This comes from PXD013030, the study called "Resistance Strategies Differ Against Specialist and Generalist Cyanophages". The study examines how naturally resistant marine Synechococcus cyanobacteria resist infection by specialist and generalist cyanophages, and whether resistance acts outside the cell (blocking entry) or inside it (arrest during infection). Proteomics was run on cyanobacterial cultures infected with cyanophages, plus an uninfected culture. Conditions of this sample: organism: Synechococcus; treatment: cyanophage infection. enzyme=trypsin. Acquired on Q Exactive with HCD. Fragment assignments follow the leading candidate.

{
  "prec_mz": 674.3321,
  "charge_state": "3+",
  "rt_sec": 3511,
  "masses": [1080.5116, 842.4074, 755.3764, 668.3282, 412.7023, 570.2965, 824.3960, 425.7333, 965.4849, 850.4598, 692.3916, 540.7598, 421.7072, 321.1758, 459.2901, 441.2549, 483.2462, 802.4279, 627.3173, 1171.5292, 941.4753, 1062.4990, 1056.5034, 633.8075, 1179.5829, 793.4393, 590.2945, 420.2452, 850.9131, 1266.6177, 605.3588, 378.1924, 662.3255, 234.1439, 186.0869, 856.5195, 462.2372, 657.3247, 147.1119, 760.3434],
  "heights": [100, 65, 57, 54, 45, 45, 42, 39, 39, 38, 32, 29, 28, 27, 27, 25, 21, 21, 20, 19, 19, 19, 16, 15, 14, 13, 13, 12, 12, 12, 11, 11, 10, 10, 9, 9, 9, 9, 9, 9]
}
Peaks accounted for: 147.1119 (y1), 234.1439 (y2), 321.1758 (y3), 420.2452 (y4), 605.3588 (y5), 692.3916 (y6), 793.4393 (y7), 850.4598 (y8), 425.7333 (y8++), 965.4849 (y9), 483.2462 (y9++), 1080.5116 (y10), 540.7598 (y10++), 1179.5829 (y11), 590.2945 (y11++), 1266.6177 (y12), 633.8075 (y12++), 441.2549 (b4), 570.2965 (b5), 627.3173 (b6), 755.3764 (b7), 378.1924 (b7++), 842.4074 (b8), 421.7072 (b8++), 941.4753 (b9), 1056.5034 (b10), 1171.5292 (b11), 850.9131 (b16++), 1062.4990 (y10-H2O), 824.3960 (b8-H2O), 412.7023 (b8-H2O++), 462.2372 (b9-H2O++), 668.3282 (parent-H2O+++), 186.0869 (internal GQ)
Candidates:
* RGQVEGQSVDDGTSK[+57.0215]VSSK (prob. 90%)
Intensity explained: 92%
Backbone bonds with an ion: 15 of 18
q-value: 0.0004